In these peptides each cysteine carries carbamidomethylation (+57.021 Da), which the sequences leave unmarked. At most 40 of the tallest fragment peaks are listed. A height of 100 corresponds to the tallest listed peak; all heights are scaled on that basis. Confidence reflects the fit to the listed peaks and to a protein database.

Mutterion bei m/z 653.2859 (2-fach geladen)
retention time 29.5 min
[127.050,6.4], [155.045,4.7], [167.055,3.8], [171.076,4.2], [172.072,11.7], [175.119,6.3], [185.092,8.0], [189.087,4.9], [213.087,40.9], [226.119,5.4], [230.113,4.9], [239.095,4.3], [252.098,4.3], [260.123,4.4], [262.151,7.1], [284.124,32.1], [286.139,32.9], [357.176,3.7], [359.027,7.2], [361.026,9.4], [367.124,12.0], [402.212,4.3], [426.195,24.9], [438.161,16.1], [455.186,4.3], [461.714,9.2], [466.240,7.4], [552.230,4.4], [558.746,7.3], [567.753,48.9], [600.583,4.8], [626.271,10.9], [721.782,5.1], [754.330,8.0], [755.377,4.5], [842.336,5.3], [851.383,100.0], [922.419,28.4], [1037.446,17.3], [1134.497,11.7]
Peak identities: y(1) at 175.119; y(2) at 262.151; y(4) at 466.240; y(5) at 626.271; y(6) at 754.330; y(7) at 851.383; y(7)++ at 426.195; y(8) at 922.419; y(8)++ at 461.714; y(9) at 1037.446; y(10) at 1134.497; y(10)++ at 567.753; b(2) at 172.072; b(5) at 455.186; y(10)-H2O++ at 558.746; b(2)-NH3 at 155.045; b(3)-NH3 at 252.098; b(4)-NH3 at 367.124; b(5)-NH3 at 438.161; PD-CO internal at 185.092; PD internal at 213.087; PQ internal at 226.119; PDA internal at 284.124
First choice: GNPDAPQCGFSR, 0.99
Monoisotopic mass: 1304.5568 Da
Precursor error: +0.4 ppm
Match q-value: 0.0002
Protein match: Glutaredoxin-related protein (A0A0F7SM71)
Location: 150-161
Precursor neutral mass: 1304.557 Da
Residues whose order the peaks leave open: G1-N2, G9-F10

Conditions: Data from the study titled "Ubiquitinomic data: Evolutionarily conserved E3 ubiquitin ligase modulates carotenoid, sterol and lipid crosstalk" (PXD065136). The biological material was derived from Phaffia rhodozyma. Sample conditions: strain: CBS 6938; material: cells; time: 12 h culture; extract: K-ε-GG ubiquitin remnant peptide enrichment. The proteins had been digested by trypsin. Instrument used: Q Exactive HF-X. Fragmentation used: HCD.